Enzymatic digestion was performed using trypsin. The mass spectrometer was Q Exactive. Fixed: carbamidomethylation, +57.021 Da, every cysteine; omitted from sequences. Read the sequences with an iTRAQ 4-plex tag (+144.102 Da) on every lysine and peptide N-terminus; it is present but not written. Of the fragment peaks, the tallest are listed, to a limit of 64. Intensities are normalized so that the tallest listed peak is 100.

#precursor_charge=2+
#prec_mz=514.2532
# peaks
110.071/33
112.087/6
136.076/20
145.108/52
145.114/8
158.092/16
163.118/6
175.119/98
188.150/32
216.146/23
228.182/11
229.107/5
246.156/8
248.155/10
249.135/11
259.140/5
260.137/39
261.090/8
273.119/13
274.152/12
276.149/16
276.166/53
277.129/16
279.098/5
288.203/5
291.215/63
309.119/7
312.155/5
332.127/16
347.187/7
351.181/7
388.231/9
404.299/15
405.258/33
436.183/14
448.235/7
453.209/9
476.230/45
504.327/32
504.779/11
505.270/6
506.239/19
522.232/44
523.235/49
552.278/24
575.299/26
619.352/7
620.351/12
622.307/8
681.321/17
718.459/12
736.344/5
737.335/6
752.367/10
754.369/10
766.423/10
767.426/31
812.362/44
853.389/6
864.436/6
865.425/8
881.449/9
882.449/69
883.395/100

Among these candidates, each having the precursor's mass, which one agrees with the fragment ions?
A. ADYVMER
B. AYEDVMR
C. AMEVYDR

The answer is AMEVYDR, option C. Compare the matched b and y ions: 4 for A, 4 for B and 10 for C.

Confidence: high, 99%
Fragment assignments: y1 = 175.119, y3 = 453.209, y4 = 552.278, y5 = 681.321, y6 = 812.362, b1 = 216.146, b2 = 347.187, b3 = 476.230, b4 = 575.299, b6 = 853.389, y1-NH3 = 158.092, y2-NH3 = 273.119, y3-NH3 = 436.183, a1 = 188.150, a3 = 448.235, imm. R-NH3 = 112.087, imm. Y = 136.076, intact tag = 145.108